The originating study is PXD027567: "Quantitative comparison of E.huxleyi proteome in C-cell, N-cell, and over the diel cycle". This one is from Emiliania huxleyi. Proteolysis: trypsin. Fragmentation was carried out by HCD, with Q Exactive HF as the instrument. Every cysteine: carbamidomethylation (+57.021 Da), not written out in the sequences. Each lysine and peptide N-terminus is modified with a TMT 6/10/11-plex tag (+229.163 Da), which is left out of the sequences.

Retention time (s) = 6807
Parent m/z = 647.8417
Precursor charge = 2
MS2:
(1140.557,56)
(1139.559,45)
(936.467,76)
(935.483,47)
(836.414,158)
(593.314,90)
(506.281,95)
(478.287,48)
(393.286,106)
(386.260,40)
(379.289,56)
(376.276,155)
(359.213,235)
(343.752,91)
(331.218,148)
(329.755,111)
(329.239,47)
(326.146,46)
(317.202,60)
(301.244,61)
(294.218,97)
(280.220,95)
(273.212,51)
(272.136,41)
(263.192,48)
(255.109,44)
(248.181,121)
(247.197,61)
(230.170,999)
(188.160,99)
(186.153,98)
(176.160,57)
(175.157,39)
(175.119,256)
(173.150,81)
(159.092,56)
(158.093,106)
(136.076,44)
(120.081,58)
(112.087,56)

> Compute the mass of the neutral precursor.
1293.669 Da, calculated as (m/z − 1.00728) × 2.

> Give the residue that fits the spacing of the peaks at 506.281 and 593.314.
The peaks are 87.033 apart, matching serine (S) with residue mass 87.032.

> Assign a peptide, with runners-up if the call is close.
EFSWGVANR (almost certain, 99%)

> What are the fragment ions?
112.087: immonium R-NH3
120.081: immonium F
158.093: y(1)-NH3
159.092: immonium W
175.119: y(1)
230.170: whole tag
272.136: y(2)-NH3
331.218: a(1)
359.213: b(1)
478.287: a(2)
506.281: b(2)
593.314: b(3)
836.414: b(5)
935.483: b(6)
936.467: y(8)

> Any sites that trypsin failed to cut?
Missed sites: 0.